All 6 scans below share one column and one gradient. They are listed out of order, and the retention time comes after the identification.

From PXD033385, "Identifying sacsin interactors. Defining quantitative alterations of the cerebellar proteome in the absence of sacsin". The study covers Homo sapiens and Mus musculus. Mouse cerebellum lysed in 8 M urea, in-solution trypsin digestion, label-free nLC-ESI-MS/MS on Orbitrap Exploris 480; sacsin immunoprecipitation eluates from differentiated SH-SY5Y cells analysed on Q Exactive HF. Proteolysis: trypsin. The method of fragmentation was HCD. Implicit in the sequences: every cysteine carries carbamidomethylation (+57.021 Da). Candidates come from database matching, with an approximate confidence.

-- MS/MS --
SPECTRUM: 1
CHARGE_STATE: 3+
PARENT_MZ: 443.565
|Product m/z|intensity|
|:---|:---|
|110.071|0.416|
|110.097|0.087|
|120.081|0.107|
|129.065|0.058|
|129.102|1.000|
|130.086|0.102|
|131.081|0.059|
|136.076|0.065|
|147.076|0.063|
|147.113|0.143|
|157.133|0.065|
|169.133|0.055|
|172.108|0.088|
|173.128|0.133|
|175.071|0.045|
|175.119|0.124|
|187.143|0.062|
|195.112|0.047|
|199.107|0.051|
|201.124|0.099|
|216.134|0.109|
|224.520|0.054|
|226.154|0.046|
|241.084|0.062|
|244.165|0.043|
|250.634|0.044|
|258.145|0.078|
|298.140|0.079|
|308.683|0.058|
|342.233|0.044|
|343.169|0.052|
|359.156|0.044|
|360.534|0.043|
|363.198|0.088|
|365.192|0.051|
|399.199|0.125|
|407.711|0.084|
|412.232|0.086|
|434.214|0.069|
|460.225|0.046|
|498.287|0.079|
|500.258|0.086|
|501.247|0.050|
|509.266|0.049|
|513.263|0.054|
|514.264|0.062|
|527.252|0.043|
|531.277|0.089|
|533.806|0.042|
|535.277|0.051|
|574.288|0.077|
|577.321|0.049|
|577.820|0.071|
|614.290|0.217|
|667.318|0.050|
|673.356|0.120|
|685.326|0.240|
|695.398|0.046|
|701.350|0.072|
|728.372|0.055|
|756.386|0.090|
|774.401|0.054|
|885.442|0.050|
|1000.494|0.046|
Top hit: SKLDSLASDHQK
Probability correct: 99%
Assignments:
| m/z | ion |
|---|---|
| 147.113 | y1 +K |
| 412.232 | y3 +HQ |
| 527.252 | y4 +D |
| 614.290 | y5 +S |
| 685.326 | y6 +A |
| 343.169 | y6(2+) |
| 885.442 | y8 +SL |
| 216.134 | b2 +SK |
| 531.277 | b5 +LDS |
| 129.102 | y1-H2O |
| 130.086 | y1-NH3 |
| 258.145 | y2-NH3 |
| 667.318 | y6-H2O |
| 199.107 | b2-NH3 |
| 513.263 | b5-H2O |
| 110.071 | immonium H |
Elution time: 15.9 minutes

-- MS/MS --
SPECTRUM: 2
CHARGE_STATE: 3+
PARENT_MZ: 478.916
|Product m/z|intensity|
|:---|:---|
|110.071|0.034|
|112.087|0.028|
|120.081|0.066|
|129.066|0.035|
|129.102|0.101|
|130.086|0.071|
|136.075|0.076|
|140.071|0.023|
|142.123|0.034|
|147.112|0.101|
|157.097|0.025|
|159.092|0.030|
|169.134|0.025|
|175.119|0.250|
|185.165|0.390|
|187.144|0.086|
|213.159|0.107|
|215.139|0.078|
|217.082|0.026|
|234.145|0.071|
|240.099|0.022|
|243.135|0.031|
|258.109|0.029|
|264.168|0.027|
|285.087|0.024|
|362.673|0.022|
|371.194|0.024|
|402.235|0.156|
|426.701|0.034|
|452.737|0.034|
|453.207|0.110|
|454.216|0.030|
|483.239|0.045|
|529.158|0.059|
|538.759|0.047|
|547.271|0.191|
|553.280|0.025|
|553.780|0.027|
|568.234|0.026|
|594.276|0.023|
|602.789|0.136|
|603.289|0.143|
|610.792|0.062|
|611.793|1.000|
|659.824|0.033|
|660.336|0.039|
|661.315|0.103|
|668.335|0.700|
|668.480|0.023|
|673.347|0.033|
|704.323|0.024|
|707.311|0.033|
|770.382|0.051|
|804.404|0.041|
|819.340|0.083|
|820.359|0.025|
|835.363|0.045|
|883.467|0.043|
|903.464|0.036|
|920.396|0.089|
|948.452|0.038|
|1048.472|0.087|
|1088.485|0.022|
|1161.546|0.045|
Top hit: VLEQLQRDYDR
Probability correct: 99%
Assignments:
| m/z | ion |
|---|---|
| 175.119 | y1 +R |
| 453.207 | y3 +YD |
| 568.234 | y4 +D |
| 362.673 | y5(2+) +R |
| 426.701 | y6(2+) +Q |
| 483.239 | y7(2+) +L |
| 547.271 | y8(2+) +Q |
| 611.793 | y9(2+) +E |
| 668.335 | y10(2+) +L |
| 213.159 | b2 +VL |
| 707.311 | y5-NH3 |
| 835.363 | y6-NH3 |
| 948.452 | y7-NH3 |
| 538.759 | y8-NH3(2+) |
| 602.789 | y9-H2O(2+) |
| 659.824 | y10-NH3(2+) |
| 185.165 | a2 |
| 215.139 | int. LE-CO |
| 240.099 | int. EQ-H2O |
| 243.135 | int. LE |
| 258.109 | int. EQ |
| 371.194 | int. LEQ |
| 112.087 | immonium R-NH3 |
| 136.075 | immonium Y |
| 603.289 | y9-H2O(2+) iso1 |
Elution time: 30.7 minutes

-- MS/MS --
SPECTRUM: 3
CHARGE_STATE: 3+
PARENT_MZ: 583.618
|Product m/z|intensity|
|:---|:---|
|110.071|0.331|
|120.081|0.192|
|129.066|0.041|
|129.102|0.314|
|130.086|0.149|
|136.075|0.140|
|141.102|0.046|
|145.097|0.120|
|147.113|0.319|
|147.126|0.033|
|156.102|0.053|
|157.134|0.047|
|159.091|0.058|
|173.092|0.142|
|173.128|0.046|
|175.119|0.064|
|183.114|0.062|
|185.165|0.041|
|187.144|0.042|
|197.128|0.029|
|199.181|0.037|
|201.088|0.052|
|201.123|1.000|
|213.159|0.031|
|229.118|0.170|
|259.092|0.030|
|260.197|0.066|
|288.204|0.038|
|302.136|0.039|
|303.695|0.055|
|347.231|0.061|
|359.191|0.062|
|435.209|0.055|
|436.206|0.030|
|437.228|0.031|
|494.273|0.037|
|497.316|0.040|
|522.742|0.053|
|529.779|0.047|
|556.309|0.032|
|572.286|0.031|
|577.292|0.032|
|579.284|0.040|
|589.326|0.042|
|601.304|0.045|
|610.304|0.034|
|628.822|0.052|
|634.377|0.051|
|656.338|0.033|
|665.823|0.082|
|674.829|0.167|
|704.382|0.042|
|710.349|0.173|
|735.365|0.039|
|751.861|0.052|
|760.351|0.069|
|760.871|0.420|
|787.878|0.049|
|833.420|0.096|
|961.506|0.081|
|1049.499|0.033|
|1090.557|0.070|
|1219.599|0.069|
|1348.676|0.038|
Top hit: DITAEEEKEEVESLK
Probability correct: 99%
Assignments:
| m/z | ion |
|---|---|
| 147.113 | y1 +K |
| 260.197 | y2 +L |
| 347.231 | y3 +S |
| 704.382 | y6 +EVE |
| 833.420 | y7 +E |
| 961.506 | y8 +K |
| 1090.557 | y9 +E |
| 1219.599 | y10 +E |
| 610.304 | y10(2+) |
| 674.829 | y11(2+) +E |
| 710.349 | y12(2+) +A |
| 760.871 | y13(2+) +T |
| 229.118 | b2 +DI |
| 129.102 | y1-H2O |
| 130.086 | y1-NH3 |
| 601.304 | y10-H2O(2+) |
| 665.823 | y11-H2O(2+) |
| 751.861 | y13-H2O(2+) |
| 201.123 | a2 |
| 145.097 | int. TA-CO |
| 173.092 | int. TA |
| 201.088 | int. AE |
| 259.092 | int. EE |
| 302.136 | int. TAE |
Elution time: 39.8 minutes

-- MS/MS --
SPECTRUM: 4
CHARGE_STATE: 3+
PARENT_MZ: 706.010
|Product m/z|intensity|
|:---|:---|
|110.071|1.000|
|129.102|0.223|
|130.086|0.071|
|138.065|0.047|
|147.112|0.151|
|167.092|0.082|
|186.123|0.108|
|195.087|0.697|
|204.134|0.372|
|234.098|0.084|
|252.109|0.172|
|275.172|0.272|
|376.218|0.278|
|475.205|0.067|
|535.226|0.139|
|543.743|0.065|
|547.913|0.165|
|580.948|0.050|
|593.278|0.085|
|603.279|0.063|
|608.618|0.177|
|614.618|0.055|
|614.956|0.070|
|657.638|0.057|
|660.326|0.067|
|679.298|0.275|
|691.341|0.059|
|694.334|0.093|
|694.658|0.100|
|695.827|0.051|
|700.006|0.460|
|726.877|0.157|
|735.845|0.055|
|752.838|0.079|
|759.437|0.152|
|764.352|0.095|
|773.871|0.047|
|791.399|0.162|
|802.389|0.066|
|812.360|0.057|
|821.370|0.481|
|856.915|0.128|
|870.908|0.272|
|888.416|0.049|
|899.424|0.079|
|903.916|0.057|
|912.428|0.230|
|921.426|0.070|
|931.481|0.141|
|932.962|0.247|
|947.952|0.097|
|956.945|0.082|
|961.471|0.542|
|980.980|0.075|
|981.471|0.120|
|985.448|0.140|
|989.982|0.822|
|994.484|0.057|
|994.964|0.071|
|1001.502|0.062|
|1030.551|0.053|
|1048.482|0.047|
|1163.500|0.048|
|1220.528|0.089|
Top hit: HGGPADEERHVGDLGNVTAGK
Probability correct: 99%
Assignments:
| m/z | ion |
|---|---|
| 147.112 | y1 +K |
| 204.134 | y2 +G |
| 275.172 | y3 +A |
| 376.218 | y4 +T |
| 759.437 | y8 |
| 931.481 | y10 +GD |
| 1030.551 | y11 +V |
| 726.877 | y14(2+) +ERH |
| 791.399 | y15(2+) +E |
| 932.962 | y18(2+) +PAD |
| 961.471 | y19(2+) +G |
| 989.982 | y20(2+) +G |
| 660.326 | y20(3+) |
| 195.087 | b2 +HG |
| 252.109 | b3 +G |
| 535.226 | b6 +PAD |
| 475.205 | b9(2+) +EER |
| 543.743 | b10(2+) +H |
| 593.278 | b11(2+) +V |
| 679.298 | b13(2+) +GD |
| 735.845 | b14(2+) +L |
| 764.352 | b15(2+) +G |
| 821.370 | b16(2+) +N |
| 870.908 | b17(2+) +V |
| 921.426 | b18(2+) +T |
| 956.945 | b19(2+) +A |
| 985.448 | b20(2+) +G |
| 129.102 | y1-H2O |
| 130.086 | y1-NH3 |
| 186.123 | y2-H2O |
| 980.980 | y20-H2O(2+) |
| 981.471 | y20-NH3(2+) |
| 234.098 | b3-H2O |
| 812.360 | b16-H2O(2+) |
| 912.428 | b18-H2O(2+) |
| 947.952 | b19-H2O(2+) |
| 167.092 | a2 |
| 700.006 | parent-H2O(3+) |
| 110.071 | immonium H |
Elution time: 23.4 minutes

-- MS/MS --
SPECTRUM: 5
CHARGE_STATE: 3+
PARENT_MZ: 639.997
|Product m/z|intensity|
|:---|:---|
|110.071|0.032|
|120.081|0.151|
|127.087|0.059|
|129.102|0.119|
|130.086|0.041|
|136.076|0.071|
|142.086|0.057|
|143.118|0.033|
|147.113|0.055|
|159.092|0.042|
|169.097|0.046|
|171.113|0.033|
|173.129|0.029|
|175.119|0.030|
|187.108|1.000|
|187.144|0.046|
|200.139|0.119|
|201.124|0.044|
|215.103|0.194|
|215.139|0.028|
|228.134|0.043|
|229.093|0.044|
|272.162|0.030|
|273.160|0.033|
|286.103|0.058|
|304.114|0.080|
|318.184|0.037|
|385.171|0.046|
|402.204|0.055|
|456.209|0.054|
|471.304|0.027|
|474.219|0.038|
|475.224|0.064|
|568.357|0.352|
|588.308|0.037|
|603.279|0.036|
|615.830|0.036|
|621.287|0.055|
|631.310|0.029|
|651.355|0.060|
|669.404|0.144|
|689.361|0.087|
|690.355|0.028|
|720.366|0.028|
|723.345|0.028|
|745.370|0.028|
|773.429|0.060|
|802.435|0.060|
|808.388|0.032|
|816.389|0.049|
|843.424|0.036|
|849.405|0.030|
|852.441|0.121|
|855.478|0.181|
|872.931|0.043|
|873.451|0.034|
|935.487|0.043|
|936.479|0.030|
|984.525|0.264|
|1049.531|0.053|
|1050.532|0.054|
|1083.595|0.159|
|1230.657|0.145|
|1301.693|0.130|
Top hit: DVSDTVAFVEWTPPRAK
Probability correct: 99%
Assignments:
| m/z | ion |
|---|---|
| 147.113 | y1 +K |
| 471.304 | y4 +PRA |
| 568.357 | y5 +P |
| 669.404 | y6 +T |
| 855.478 | y7 +W |
| 984.525 | y8 +E |
| 1083.595 | y9 +V |
| 1230.657 | y10 +F |
| 615.830 | y10(2+) |
| 1301.693 | y11 +A |
| 651.355 | y11(2+) |
| 852.441 | y15(2+) |
| 215.103 | b2 +DV |
| 129.102 | y1-H2O |
| 130.086 | y1-NH3 |
| 200.139 | y2-H2O |
| 201.124 | y2-NH3 |
| 843.424 | y15-H2O(2+) |
| 187.108 | a2 |
| 143.118 | int. VA-CO |
| 171.113 | int. VA |
| 272.162 | int. TVA |
| 286.103 | int. SDT-H2O |
| 304.114 | int. SDT |
| 120.081 | immonium F |
| 159.092 | immonium W |
Elution time: 58.6 minutes

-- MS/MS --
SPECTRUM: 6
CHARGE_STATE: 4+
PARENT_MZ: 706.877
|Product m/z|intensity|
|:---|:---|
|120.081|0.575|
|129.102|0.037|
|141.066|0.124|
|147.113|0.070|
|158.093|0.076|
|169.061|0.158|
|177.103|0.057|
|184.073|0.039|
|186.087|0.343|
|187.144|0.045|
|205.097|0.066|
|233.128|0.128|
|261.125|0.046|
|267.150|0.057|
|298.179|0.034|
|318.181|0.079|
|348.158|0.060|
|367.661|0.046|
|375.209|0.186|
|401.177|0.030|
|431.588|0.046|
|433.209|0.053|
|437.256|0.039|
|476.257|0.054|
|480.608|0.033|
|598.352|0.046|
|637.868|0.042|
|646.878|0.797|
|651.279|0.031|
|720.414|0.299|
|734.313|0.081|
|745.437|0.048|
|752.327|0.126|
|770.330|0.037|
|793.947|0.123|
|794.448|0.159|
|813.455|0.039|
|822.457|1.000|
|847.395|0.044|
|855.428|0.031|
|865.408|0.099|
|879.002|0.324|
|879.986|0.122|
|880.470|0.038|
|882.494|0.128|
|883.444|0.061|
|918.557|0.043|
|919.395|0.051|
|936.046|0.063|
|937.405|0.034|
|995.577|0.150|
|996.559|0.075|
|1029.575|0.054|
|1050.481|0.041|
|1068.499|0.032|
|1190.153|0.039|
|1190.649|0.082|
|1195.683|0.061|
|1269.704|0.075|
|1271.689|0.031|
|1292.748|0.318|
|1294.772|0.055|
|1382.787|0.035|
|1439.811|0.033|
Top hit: ANPYSSFSTLLGFFPSIIHRITPMK
Probability correct: 99%
Assignments:
| m/z | ion |
|---|---|
| 147.113 | y1 +K |
| 375.209 | y3 +PM |
| 476.257 | y4 +T |
| 745.437 | y6 +RI |
| 882.494 | y7 +H |
| 995.577 | y8 +I |
| 1195.683 | y10 +SI |
| 598.352 | y10(2+) |
| 1292.748 | y11 +P |
| 646.878 | y11(2+) |
| 431.588 | y11(3+) |
| 1439.811 | y12 +F |
| 720.414 | y12(2+) |
| 480.608 | y12(3+) |
| 793.947 | y13(2+) +F |
| 822.457 | y14(2+) +G |
| 879.002 | y15(2+) +L |
| 1029.575 | y18(2+) +STL |
| 1190.153 | y21(2+) +SSF |
| 1271.689 | y22(2+) +Y |
| 880.470 | y23(3+) +P |
| 186.087 | b2 +AN |
| 1068.499 | b10 |
| 129.102 | y1-H2O |
| 261.125 | y2-NH3 |
| 637.868 | y11-H2O(2+) |
| 813.455 | y14-H2O(2+) |
| 169.061 | b2-NH3 |
| 937.405 | b9-H2O |
| 1050.481 | b10-H2O |
| 158.093 | a2 |
| 177.103 | int. GF-CO |
| 205.097 | int. GF |
| 318.181 | int. LGF |
| 348.158 | int. PYS |
| 120.081 | immonium F |
| 794.448 | y13(2+) iso1 |
| 1190.649 | y21(2+) iso1 |
Elution time: 73.7 minutes